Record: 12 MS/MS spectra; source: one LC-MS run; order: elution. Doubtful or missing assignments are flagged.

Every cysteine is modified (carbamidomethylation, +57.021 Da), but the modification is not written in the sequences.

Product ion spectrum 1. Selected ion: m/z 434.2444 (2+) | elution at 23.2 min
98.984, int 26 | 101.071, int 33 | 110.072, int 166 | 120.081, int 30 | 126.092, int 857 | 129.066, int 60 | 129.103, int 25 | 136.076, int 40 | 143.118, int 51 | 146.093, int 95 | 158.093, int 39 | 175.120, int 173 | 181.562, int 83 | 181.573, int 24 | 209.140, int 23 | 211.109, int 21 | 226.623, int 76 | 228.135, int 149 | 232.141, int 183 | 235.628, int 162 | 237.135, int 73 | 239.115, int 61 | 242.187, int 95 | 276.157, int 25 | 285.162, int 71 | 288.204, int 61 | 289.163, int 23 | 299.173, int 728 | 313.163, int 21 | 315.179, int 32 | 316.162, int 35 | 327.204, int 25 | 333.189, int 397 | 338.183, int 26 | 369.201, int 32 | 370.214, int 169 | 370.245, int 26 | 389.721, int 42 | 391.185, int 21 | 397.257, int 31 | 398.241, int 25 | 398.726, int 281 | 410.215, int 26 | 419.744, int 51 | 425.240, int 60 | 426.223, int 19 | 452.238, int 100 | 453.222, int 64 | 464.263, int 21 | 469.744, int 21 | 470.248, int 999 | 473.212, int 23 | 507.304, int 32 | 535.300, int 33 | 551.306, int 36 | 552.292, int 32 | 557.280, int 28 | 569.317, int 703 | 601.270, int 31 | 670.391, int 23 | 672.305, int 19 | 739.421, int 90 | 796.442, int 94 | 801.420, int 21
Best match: AGK(+42.01)VHTGR (prob. 0.99)
Matched intensity: 88%
Backbone bonds with an ion: 7 of 7
Protein match: Argininosuccinate lyase (ARG4, P04076)
Position in protein: 105-112
Neutral mass: 866.474 Da
Peptide ends: one end was not made by the enzyme
Residues whose order the peaks leave open: none
Identified fragments: 175.120 is y1, 232.141 is y2, 333.189 is y3, 470.248 is y4, 235.628 is y4^2, 569.317 is y5, 285.162 is y5^2, 739.421 is y6, 370.214 is y6^2, 796.442 is y7, 398.726 is y7^2, 129.066 is b2, 299.173 is b3, 398.241 is b4, 535.300 is b5, 158.093 is y1-17, 315.179 is y3-18, 316.162 is y3-17, 452.238 is y4-18, 453.222 is y4-17, 226.623 is y4-18^2, 551.306 is y5-18, 552.292 is y5-17, 276.157 is y5-18^2, 389.721 is y7-18^2, 338.183 is b7-18^2, 101.071 is a2, 370.245 is a4, 507.304 is a5, 425.240 is p-18^2, 209.140 is int(VH-28), 228.135 is int(GK(+42.01)), 237.135 is int(VH), 239.115 is int(HT), 327.204 is int(GK(+42.01)V), 464.263 is int(GK(+42.01)VH), 110.072 is imm(H), 126.092 is imm(K(ac)-17), 143.118 is imm(K(ac))

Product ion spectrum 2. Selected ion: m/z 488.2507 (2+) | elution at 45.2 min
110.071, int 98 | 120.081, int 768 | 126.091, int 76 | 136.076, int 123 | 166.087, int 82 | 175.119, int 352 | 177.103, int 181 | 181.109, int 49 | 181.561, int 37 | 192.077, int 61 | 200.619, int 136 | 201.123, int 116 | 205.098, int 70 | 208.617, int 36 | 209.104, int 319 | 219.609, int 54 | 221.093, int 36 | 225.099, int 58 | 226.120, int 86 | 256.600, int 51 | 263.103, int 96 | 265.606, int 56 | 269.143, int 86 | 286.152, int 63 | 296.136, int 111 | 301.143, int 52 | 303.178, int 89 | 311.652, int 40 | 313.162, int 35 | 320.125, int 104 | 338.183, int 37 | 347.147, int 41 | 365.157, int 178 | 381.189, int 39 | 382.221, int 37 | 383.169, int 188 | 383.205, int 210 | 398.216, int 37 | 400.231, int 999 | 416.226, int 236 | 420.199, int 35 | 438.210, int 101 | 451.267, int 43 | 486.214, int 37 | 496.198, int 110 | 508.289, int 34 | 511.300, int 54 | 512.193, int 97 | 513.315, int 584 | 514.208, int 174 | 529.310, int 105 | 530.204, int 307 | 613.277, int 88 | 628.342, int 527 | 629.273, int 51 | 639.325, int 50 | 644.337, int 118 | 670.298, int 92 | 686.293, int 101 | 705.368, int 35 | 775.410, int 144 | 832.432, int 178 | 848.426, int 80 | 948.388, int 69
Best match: HSLLGQSSF (prob. 0.60)
Neutral mass: 974.487 Da
Identified fragments: 166.087 is y1, 225.099 is b2, 338.183 is b3, 451.267 is b4, 508.289 is b5, 705.368 is b7-18, 110.071 is imm(H), 120.081 is imm(F)

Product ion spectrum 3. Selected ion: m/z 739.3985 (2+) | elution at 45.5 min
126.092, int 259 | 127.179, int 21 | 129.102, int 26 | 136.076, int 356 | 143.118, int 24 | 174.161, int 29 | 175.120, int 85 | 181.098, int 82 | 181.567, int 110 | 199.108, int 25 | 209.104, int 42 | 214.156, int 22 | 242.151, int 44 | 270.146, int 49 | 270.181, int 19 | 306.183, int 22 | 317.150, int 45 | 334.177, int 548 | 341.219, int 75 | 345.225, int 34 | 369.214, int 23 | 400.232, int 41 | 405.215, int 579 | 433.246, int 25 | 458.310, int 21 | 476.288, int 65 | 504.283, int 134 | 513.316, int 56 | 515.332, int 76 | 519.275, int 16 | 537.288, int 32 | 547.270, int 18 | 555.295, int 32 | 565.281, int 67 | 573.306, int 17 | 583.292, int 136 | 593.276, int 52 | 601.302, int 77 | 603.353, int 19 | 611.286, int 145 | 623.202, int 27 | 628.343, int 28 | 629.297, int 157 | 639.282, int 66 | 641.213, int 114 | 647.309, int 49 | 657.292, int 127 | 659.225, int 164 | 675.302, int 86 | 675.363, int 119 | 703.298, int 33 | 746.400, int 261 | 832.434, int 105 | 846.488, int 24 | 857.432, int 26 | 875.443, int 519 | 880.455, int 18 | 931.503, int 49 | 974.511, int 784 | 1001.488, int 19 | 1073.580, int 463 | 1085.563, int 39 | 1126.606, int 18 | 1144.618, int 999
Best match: YK(+42.01)AVVEACGLK(+42.01)R (prob. 0.90)
Matched intensity: 72%
Backbone bonds with an ion: 10 of 11
Protein match: ATP-dependent bile acid permease (YBT1, P32386)
Position in protein: 804-815
Neutral mass: 1476.782 Da
Residues whose order the peaks leave open: Y1-K2
Identified fragments: 175.120 is y1, 345.225 is y2, 458.310 is y3, 515.332 is y4, 675.363 is y5, 746.400 is y6, 875.443 is y7, 974.511 is y8, 1073.580 is y9, 1144.618 is y10, 334.177 is b2, 405.215 is b3, 504.283 is b4, 603.353 is b5, 857.432 is y7-18, 1126.606 is y10-18, 317.150 is b2-17, 306.183 is a2, 476.288 is a4, 214.156 is int(K(+42.01)A-28), 242.151 is int(K(+42.01)A), 270.181 is int(AVV), 341.219 is int(K(+42.01)AV), 126.092 is imm(K(ac)-17), 136.076 is imm(Y), 143.118 is imm(K(ac))

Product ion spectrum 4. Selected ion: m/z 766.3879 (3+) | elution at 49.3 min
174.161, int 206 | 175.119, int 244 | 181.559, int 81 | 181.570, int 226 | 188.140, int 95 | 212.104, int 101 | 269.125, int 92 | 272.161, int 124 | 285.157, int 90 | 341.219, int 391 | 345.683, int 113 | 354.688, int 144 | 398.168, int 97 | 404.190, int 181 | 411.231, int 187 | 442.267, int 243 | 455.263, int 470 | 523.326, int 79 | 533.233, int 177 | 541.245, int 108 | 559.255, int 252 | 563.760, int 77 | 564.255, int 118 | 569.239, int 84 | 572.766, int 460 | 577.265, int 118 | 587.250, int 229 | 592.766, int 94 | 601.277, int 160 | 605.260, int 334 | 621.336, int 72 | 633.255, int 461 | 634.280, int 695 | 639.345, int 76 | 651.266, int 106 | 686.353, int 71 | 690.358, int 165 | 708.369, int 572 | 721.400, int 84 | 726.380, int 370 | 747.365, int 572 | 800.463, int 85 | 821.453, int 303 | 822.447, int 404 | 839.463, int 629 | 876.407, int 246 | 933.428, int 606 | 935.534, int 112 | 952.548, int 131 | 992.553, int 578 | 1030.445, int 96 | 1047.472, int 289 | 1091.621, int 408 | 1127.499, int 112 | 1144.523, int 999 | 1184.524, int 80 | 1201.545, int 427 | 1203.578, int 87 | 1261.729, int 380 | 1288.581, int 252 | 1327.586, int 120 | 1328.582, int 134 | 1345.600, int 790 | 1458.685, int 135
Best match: K(+42.01)K(+42.01)NPSSIIGSGPNGEITENDR (prob. 0.55); or (+42.01)-KK(+42.01)NPSSIIGSGPNGEITENDR (prob. 0.35)
Protein match: Actin cytoskeleton-regulatory complex protein PAN1 (PAN1, P32521)
Position in protein: 853-873
Neutral mass: 2296.142 Da
Identified fragments, assuming the first: 175.119 is y1, 404.190 is y3, 533.233 is y4, 634.280 is y5, 747.365 is y6, 876.407 is y7, 933.428 is y8, 1047.472 is y9, 1144.523 is y10, 572.766 is y10^2, 1201.545 is y11, 601.277 is y11^2, 1288.581 is y12, 1345.600 is y13, 1458.685 is y14, 341.219 is b2, 455.263 is b3, 639.345 is b5, 726.380 is b6, 839.463 is b7, 952.548 is b8, 1030.445 is y9-17, 1127.499 is y10-17, 563.760 is y10-18^2, 564.255 is y10-17^2, 1184.524 is y11-17, 592.766 is y11-17^2, 1327.586 is y13-18, 1328.582 is y13-17, 621.336 is b5-18, 708.369 is b6-18, 354.688 is b6-18^2, 821.453 is b7-18, 411.231 is b7-18^2, 212.104 is int(NP), 269.125 is int(GPN), 285.157 is int(K(+42.01)N), 398.168 is int(PNGE)

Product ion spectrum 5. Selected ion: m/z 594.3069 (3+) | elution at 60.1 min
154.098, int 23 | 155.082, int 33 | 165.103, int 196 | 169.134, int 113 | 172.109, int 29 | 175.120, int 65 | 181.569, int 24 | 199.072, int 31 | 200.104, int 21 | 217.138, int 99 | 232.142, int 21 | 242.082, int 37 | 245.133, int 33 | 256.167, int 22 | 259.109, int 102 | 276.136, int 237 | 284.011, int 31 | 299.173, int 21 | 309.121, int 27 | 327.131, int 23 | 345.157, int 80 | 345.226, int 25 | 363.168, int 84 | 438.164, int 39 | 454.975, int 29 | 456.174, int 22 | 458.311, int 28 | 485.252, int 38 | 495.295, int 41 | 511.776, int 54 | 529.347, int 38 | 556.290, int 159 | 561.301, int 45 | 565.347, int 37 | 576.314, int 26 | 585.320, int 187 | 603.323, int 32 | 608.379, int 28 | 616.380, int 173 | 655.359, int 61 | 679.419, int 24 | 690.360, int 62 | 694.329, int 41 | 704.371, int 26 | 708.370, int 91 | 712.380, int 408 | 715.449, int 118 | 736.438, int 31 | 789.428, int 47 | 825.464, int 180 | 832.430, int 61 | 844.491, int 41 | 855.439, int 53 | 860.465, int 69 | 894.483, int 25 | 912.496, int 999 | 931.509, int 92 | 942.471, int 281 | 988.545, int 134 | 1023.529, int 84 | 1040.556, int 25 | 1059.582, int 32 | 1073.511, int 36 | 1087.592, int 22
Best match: not identified
Neutral mass: 1779.899 Da

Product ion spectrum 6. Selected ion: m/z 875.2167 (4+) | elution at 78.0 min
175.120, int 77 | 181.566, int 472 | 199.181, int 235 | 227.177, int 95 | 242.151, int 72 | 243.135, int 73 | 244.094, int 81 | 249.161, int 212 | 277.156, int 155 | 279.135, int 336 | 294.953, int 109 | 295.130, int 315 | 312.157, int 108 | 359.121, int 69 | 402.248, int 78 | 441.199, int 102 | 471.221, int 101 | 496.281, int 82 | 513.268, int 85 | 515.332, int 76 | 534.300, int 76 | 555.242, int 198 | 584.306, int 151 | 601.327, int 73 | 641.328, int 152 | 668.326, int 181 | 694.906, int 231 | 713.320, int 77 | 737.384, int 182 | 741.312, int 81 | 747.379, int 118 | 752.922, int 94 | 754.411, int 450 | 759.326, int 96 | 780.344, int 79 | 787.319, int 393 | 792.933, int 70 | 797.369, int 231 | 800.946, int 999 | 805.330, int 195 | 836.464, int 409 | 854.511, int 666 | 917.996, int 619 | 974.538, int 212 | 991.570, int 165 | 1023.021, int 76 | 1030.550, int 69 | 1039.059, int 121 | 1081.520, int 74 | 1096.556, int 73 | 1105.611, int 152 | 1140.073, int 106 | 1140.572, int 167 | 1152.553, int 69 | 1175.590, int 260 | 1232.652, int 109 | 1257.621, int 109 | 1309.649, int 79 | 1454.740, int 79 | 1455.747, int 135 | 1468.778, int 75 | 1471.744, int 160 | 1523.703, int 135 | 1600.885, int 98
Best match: IQDNLK(+42.01)PVDENLEIYAPDLK(+42.01)NHPEIIK(+42.01)GR (prob. 0.90)
Matched intensity: 60%
Backbone bonds with an ion: 16 of 28
Protein match: Glycerol-3-phosphate O-acyltransferase 2 (GPT2, P36148)
Position in protein: 138-166
Neutral mass: 3496.838 Da
Residues whose order the peaks leave open: I1-Q2, D3-N4, P7-L12, P17-D18, L19-K20, P23-I25, K27-G28
Identified fragments: 175.120 is y1, 402.248 is y3, 515.332 is y4, 854.511 is y7, 991.570 is y8, 1105.611 is y9, 694.906 is y11^2, 1600.885 is y13, 800.946 is y13^2, 534.300 is y13^3, 836.464 is y14^2, 917.996 is y15^2, 974.538 is y16^2, 1039.059 is y17^2, 242.151 is b2, 471.221 is b4, 584.306 is b5, 754.411 is b6, 1030.550 is y17-17^2, 737.384 is b6-17, 199.181 is int(II-28), 227.177 is int(II), 243.135 is int(LE), 244.094 is int(QD), 249.161 is int(IY-28), 277.156 is int(IY), 312.157 is int(PVD), 359.121 is int(DEN), 441.199 is int(PVDE), 496.281 is int(PDLK(+42.01)), 513.268 is int(DNLK(+42.01)), 555.242 is int(PVDEN), 668.326 is int(PVDENL), 747.379 is int(PDLK(+42.01)NH)

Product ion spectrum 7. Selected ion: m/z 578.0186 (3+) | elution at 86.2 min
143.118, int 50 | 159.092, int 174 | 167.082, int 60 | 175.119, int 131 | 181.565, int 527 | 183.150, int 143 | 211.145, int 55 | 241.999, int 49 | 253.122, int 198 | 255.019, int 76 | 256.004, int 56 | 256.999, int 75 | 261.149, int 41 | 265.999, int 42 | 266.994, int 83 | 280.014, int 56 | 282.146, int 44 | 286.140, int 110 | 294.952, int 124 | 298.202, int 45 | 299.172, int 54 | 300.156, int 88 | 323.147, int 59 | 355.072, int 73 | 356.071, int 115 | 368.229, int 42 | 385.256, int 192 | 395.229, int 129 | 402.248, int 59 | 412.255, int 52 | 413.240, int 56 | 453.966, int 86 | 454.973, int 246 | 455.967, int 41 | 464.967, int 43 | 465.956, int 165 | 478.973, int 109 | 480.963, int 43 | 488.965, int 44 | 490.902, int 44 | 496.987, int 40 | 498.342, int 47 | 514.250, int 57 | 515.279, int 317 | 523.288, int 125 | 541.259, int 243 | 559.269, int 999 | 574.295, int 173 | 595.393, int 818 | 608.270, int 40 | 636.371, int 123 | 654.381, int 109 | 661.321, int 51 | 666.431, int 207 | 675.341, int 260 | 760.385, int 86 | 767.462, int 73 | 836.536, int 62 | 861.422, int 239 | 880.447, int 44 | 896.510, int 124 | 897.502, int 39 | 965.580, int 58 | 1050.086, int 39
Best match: ELK(+42.01)QLLEK(+42.01)APIPIR (prob. 0.85)
Matched intensity: 30%
Backbone bonds with an ion: 9 of 13
Protein match: Pre-mRNA-splicing helicase BRR2 (BRR2, P32639)
Position in protein: 1053-1066
Neutral mass: 1731.034 Da
Residues whose order the peaks leave open: E1-K3, Q4-L5, P12-I13
Identified fragments: 175.119 is y1, 385.256 is y3, 498.342 is y4, 595.393 is y5, 298.202 is y5^2, 666.431 is y6, 836.536 is y7, 965.580 is y8, 413.240 is b3, 654.381 is b5, 767.462 is b6, 896.510 is b7, 368.229 is y3-17, 395.229 is b3-18, 523.288 is b4-18, 636.371 is b5-18, 412.255 is int(LK(+42.01)Q), 143.118 is imm(K(ac))

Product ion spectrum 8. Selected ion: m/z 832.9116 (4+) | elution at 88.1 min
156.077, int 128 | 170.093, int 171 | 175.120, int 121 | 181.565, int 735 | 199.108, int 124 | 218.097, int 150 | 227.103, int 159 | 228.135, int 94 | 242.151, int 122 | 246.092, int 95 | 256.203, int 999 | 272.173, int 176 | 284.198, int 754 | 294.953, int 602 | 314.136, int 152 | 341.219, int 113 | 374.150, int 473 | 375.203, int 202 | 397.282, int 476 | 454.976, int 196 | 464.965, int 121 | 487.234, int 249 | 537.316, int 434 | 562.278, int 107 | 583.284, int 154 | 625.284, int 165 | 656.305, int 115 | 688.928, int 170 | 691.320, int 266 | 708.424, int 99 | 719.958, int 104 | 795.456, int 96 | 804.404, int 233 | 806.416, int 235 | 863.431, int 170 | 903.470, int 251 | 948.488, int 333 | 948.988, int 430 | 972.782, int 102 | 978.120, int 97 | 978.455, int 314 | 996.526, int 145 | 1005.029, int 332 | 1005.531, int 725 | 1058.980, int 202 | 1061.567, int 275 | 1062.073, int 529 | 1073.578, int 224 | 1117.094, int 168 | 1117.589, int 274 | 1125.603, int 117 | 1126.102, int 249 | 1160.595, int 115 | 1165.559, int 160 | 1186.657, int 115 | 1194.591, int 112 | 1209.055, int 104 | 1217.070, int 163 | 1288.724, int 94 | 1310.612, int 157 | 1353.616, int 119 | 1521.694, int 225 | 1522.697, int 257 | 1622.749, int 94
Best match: K(+42.01)LLPESWGFLCPVHTPDGSPCGLLNHFAH (prob. 0.90)
Matched intensity: 29%
Backbone bonds with an ion: 10 of 28
Protein match: DNA-directed RNA polymerase I subunit RPA135 (RPA135, P22138)
Position in protein: 519-547
Neutral mass: 3327.617 Da
Peptide ends: one end was not made by the enzyme
Residues whose order the peaks leave open: K1-L2, P4-E5, S6-W7, G8-C11, P12-H14, P16-S19, P20-L24, N25-A28
Identified fragments: 156.077 is y1, 625.284 is y5, 1165.559 is y10, 583.284 is y10^2, 1521.694 is y14, 1622.749 is y15, 978.455 is y18^2, 1217.070 is y22^2, 1353.616 is y24^2, 978.120 is y26^3, 284.198 is b2, 397.282 is b3, 256.203 is a2, 314.136 is int(PES), 341.219 is int(LLN), 1522.697 is y14 isotope

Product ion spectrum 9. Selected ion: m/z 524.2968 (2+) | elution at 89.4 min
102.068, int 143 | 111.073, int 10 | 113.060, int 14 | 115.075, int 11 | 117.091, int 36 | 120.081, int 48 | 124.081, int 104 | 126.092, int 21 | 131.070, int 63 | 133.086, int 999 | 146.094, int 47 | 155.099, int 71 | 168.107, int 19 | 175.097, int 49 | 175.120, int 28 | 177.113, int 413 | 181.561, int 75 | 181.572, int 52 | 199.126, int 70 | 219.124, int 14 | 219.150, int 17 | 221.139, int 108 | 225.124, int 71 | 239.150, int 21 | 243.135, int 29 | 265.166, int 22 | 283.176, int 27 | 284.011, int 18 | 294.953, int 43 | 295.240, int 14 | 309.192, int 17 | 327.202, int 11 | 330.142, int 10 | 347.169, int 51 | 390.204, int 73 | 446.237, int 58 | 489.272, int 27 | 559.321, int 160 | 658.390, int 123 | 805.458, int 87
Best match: (+42.01)-SIFVIVGDR (prob. 0.90)
Matched intensity: 23%
Backbone bonds with an ion: 6 of 8
Protein match: RNA cytidine acetyltransferase (KRE33, P53914)
Position in protein: 24-32
Neutral mass: 1046.579 Da
Residues whose order the peaks leave open: S1-I2, G7-D8
Identified fragments: 175.120 is y1, 347.169 is y3, 446.237 is y4, 559.321 is y5, 658.390 is y6, 805.458 is y7, 243.135 is b2, 390.204 is b3, 489.272 is b4, 330.142 is y3-17, 225.124 is b2-18, 120.081 is imm(F)

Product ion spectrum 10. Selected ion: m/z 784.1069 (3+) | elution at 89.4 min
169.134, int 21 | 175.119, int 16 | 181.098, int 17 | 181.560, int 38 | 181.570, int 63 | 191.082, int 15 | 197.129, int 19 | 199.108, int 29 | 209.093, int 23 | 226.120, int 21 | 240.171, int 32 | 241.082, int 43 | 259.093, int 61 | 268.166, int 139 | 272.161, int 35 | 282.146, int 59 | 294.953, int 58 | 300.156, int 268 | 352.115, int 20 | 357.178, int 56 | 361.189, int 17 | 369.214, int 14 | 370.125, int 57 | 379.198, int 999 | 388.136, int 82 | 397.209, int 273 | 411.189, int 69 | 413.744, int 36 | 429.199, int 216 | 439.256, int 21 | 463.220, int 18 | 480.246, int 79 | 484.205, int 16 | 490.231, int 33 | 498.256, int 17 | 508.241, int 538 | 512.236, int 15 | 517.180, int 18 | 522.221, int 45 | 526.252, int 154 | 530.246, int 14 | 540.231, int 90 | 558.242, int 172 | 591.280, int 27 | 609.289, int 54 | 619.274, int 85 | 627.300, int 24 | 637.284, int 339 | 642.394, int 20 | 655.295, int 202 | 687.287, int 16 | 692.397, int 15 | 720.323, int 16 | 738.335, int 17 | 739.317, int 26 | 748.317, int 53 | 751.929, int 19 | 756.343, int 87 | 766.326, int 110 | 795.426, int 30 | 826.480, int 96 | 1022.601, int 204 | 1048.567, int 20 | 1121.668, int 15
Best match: DAK(+42.01)PIEVLGTYVPVPSPVTK(+42.01)R (prob. 0.35)
Neutral mass: 2349.299 Da
Identified fragments: 175.119 is y1, 642.394 is y5, 826.480 is y7, 413.744 is y7^2, 1022.601 is y9, 1121.668 is y10, 357.178 is b3, 795.426 is b7, 1048.567 is b10-18

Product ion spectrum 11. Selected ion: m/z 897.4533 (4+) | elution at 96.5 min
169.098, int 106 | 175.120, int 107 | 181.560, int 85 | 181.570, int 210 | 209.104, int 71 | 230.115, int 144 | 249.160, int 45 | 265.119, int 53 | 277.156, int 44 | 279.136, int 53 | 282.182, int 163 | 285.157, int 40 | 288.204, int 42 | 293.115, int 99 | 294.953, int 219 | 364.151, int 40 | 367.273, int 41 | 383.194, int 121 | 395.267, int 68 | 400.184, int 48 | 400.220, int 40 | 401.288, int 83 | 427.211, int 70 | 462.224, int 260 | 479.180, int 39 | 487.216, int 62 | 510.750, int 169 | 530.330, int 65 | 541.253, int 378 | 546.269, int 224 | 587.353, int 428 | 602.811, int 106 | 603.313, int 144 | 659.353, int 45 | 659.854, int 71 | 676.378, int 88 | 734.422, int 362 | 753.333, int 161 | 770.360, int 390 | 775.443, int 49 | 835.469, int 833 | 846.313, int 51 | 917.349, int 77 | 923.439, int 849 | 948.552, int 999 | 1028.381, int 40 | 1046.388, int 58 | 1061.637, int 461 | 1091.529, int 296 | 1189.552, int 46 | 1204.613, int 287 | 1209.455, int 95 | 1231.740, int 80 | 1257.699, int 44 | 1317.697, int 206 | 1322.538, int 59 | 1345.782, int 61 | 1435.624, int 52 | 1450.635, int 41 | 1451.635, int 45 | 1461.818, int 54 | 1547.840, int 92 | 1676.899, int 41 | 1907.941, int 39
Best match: HAFANPDK(+42.01)PALIYEADDESDNK(+42.01)IITFGELLR (prob. 0.90)
Matched intensity: 80%
Backbone bonds with an ion: 22 of 30
Protein match: Acetyl-coenzyme A synthetase 2 (ACS2, P52910)
Position in protein: 100-130
Neutral mass: 3585.784 Da
Residues whose order the peaks leave open: H1-A2, F3-A4, P6-D7, Y13-D17, S19-D20
Identified fragments: 175.120 is y1, 288.204 is y2, 401.288 is y3, 530.330 is y4, 587.353 is y5, 734.422 is y6, 835.469 is y7, 948.552 is y8, 1061.637 is y9, 1231.740 is y10, 1345.782 is y11, 1547.840 is y13, 1676.899 is y14, 209.104 is b2, 427.211 is b4, 541.253 is b5, 753.333 is b7, 923.439 is b8, 462.224 is b8^2, 510.750 is b9^2, 1091.529 is b10, 546.269 is b10^2, 1204.613 is b11, 602.811 is b11^2, 1317.697 is b12, 659.353 is b12^2, 169.098 is int(PA), 249.160 is int(IY-28), 265.119 is int(YE-28), 277.156 is int(IY), 282.182 is int(PAL), 285.157 is int(NK(+42.01)), 293.115 is int(YE), 364.151 is int(YEA), 383.194 is int(PDK(+42.01)), 395.267 is int(PALI), 400.184 is int(DNK(+42.01)), 479.180 is int(YEAD), 487.216 is int(SDNK(+42.01)), 603.313 is b11^2 isotope, 659.854 is b12^2 isotope

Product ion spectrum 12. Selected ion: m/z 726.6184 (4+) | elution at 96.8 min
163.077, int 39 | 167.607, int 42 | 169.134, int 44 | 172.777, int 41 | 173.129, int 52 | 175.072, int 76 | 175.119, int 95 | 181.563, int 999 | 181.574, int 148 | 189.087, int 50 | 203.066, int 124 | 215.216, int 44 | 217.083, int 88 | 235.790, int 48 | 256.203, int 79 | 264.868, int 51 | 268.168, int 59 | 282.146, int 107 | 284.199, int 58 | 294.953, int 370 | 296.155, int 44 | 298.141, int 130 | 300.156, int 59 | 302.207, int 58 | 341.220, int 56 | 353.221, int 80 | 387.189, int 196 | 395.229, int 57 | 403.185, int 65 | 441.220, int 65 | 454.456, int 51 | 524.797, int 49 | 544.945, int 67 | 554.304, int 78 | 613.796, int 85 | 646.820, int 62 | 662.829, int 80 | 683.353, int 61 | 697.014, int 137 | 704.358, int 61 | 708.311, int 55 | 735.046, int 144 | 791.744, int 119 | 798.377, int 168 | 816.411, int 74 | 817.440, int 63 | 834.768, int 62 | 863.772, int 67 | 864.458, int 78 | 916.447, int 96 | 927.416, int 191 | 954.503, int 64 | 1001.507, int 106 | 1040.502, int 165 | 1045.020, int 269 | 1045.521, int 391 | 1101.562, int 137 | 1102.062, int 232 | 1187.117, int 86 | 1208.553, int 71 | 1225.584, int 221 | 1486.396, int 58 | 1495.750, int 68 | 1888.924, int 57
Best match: DSLSEK(+42.01)LSK(+42.01)AEHGLVGQLEDELHER (prob. 0.90)
Matched intensity: 45%
Backbone bonds with an ion: 16 of 24
Protein match: Protein BNI1 (BNI1, P41832)
Position in protein: 739-763
Neutral mass: 2902.444 Da
Residues whose order the peaks leave open: D1-S2, L3-S4, E5-K6, A10-E11, H12-L14, G16-Q17, H23-E24
Identified fragments: 175.119 is y1, 441.220 is y3, 554.304 is y4, 683.353 is y5, 798.377 is y6, 927.416 is y7, 1040.502 is y8, 1225.584 is y10, 662.829 is y11^2, 816.411 is y14^2, 916.447 is y16^2, 1001.507 is y17^2, 1045.020 is y18^2, 697.014 is y18^3, 1101.562 is y19^2, 203.066 is b2, 403.185 is b4, 1208.553 is y10-17, 298.141 is b3-18, 1102.062 is b20-18^2, 175.072 is a2, 387.189 is int(SEK(+42.01)), 1045.521 is y18^2 isotope

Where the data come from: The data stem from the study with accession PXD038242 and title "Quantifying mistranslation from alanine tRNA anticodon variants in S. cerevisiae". The sample comes from Saccharomyces cerevisiae. The study measures how much alanine is wrongly incorporated into yeast proteins when cells express one of 57 alanine tRNAs with altered anticodons. Each strain carries a single-copy plasmid with one tRNA variant under doxycycline induction, and the proteome is analysed by LC-MS/MS to detect substitutions of the codon-specified amino acid by alanine. Bead-beating lysis, reduction/alkylation, LysC digestion (or Sulfo-NHS acetylation plus trypsin for Lys variants), C18 stage-tip desalting; C18 nanoLC 95-min gradient, Orbitrap Eclipse data-dependent HCD MS/MS. Peptides were generated by digestion with trypsin. Run on Orbitrap Eclipse, fragmented with HCD.